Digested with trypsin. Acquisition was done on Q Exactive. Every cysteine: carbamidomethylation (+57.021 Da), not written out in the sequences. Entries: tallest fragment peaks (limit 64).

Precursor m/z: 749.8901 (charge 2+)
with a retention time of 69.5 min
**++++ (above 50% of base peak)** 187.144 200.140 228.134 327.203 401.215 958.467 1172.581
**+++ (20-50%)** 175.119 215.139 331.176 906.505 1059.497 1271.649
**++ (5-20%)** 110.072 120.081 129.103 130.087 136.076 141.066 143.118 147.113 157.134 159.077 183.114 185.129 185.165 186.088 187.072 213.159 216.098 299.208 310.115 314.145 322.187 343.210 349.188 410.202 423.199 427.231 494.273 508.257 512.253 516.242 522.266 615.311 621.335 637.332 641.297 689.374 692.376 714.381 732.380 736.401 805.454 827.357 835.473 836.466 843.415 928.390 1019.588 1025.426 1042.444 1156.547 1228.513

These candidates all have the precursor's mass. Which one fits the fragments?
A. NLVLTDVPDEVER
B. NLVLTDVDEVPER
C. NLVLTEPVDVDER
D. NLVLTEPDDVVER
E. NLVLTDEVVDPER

Option E: NLVLTDEVVDPER.

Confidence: almost certain, 99%
Assigned peaks: 175.119 [y1], 200.140 [a2], 228.134 [b2], 299.208 [a3], 327.203 [b3], 401.215 [y3], 516.242 [y4], 615.311 [y5], 714.381 [y6], 843.415 [y7], 1059.497 [y9], 1172.581 [y10], 1271.649 [y11]